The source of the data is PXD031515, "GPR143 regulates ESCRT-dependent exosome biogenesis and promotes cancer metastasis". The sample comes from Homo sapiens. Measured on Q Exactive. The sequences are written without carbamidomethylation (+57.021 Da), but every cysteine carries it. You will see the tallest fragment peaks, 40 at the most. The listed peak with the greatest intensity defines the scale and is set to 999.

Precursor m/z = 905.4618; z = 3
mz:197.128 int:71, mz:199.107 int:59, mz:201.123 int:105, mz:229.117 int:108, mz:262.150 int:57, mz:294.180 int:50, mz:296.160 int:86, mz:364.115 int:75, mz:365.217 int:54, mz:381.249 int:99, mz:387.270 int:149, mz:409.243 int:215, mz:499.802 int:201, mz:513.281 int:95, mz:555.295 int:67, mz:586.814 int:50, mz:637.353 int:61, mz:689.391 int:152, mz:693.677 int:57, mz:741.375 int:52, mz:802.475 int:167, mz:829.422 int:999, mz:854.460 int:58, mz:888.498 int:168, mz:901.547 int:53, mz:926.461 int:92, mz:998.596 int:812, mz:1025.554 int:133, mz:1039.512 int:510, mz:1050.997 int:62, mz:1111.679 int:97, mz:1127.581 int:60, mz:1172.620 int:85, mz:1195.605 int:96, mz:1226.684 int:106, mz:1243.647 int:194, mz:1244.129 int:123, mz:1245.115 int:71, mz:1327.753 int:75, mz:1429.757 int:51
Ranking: no reliable match
Observed mass: 2713.364 Da